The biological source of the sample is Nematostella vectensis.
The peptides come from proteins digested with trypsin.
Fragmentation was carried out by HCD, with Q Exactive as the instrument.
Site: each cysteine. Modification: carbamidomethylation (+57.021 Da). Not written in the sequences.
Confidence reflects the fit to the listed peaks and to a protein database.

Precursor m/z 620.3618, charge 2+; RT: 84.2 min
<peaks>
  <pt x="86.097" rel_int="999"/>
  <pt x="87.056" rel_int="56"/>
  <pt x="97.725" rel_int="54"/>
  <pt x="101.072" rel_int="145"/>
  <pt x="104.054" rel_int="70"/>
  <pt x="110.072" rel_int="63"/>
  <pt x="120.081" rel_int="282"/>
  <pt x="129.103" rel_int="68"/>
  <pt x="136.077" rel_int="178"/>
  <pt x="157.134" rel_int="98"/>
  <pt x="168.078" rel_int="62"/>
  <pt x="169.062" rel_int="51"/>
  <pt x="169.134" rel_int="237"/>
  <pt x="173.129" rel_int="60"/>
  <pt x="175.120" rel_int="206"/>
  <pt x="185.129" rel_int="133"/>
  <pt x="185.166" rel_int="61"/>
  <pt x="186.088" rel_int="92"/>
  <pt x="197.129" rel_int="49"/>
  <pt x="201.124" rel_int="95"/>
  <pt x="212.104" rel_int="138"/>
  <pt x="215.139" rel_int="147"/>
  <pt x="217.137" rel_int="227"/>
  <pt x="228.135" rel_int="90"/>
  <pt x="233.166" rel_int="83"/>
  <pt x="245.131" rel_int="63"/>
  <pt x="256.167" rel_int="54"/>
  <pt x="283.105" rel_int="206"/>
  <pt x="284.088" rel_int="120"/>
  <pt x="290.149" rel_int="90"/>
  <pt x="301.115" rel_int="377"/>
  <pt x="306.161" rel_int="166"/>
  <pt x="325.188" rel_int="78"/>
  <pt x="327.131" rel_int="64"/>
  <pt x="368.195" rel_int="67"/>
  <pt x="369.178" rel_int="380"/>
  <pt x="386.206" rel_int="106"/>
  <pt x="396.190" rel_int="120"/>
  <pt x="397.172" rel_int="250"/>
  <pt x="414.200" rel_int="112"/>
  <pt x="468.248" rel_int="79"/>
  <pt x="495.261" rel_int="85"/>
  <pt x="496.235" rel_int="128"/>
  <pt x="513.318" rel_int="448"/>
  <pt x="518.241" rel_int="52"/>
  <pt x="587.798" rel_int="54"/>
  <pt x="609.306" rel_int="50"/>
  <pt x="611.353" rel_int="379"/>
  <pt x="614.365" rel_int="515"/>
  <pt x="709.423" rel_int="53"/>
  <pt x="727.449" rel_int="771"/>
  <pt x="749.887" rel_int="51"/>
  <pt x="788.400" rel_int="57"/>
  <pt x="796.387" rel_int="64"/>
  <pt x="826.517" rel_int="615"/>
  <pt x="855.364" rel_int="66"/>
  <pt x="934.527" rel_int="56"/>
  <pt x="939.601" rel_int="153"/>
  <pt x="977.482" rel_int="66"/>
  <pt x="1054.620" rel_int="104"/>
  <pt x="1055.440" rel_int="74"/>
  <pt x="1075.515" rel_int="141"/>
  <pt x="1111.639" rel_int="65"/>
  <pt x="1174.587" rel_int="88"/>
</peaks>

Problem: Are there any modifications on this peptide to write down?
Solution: No, none.

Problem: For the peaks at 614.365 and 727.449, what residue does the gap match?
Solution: A gap of 113.084 fits leucine or isoleucine (L/I), residue mass 113.084.

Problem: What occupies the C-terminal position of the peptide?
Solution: Arginine (R)

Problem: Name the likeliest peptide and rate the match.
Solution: {"QGDIVLTPLQR": "99%"}

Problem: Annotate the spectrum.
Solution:
imm(L/I) 86.10
a1 101.07
b2-H2O 168.08
b2-NH3 169.06
y1 175.12
b2 186.09
int(LT-H2O) 197.13
int(LT) 215.14
b3-H2O 283.11
b3-NH3 284.09
b3 301.12
a4 386.21
b4-H2O 396.19
b4-NH3 397.17
b4 414.20
b5-H2O 495.26
y4 513.32
parent-H2O 2+ 611.35
y5 614.37
y6 727.45
y7 826.52
y8 939.60
y9 1054.62